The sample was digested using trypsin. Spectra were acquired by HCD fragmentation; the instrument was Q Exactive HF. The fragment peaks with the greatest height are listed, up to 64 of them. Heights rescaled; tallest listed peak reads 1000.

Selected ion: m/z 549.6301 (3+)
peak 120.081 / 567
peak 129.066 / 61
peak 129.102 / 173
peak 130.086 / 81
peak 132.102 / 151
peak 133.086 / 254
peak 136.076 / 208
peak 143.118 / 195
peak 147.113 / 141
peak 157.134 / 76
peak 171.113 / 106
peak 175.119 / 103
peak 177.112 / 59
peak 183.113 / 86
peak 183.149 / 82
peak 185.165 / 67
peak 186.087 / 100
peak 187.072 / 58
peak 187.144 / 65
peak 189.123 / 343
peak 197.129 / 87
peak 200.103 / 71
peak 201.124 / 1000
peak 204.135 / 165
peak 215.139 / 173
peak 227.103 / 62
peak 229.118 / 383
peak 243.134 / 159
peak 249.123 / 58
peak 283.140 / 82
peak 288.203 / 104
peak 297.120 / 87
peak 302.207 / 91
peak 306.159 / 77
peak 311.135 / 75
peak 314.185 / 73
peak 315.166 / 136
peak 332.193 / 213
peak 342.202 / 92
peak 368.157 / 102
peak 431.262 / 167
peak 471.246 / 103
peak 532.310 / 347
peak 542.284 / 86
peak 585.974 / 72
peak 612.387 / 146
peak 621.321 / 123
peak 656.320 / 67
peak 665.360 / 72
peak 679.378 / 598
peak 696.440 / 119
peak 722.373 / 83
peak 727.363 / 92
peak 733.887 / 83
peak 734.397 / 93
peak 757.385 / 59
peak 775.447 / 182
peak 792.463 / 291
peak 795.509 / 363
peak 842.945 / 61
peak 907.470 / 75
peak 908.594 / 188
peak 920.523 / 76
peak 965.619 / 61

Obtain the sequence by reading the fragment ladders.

Since the precursor at m/z 549.6301 has charge 3+, its neutral mass is 1645.868 Da.

In the y series, reading runs from the C-terminus and begins at water plus a proton (19.018):
y1 147.113: +128.095 = K
y2 204.135: +57.022 = G
y3 332.193: +128.058 = Q
y4 431.262: +99.069 = V
y5 532.310: +101.048 = T
y6 679.378: +147.068 = F
y7 792.463: +113.085 = L/I
y8 920.523: +128.060 = Q
The gap from the last y ion to the whole peptide (MH+) is 726.35, which corresponds to an open gap

b ions: N-terminus first, starting mass one proton (1.007):
b2 229.118: +228.111 = a gap that may be D + L/I, or E + V, or M + P (this step gives no order)
b3 342.202: +113.084 = L/I
b4 471.246: +129.044 = E
b5 542.284: +71.038 = A
b6 656.320: +114.036 = N
b7 727.363: +71.043 = A

That gives [228.111 Da]LEANAQLFTVQGK; these steps do not settle the rest. Any L could be I.

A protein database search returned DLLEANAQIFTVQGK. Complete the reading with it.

Gap 228.111 -> DL (228.111)
The whole peptide comes to 1645.868 Da, against 1645.868 measured.

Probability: 99%
Peak labels: [(120.081, "Imm-F"), (129.102, "y1-H2O"), (130.086, "y1-NH3"), (147.113, "y1"), (186.087, "internal AN"), (200.103, "internal AQ"), (201.124, "a2"), (204.135, "y2"), (215.139, "internal LE-CO"), (229.118, "b2"), (243.134, "internal LE"), (249.123, "internal FT"), (314.185, "y3-H2O"), (315.166, "y3-NH3"), (332.193, "y3"), (342.202, "b3"), (431.262, "y4"), (471.246, "b4"), (532.310, "y5"), (542.284, "b5"), (656.320, "b6"), (679.378, "y6"), (727.363, "b7"), (792.463, "y7"), (920.523, "y8")]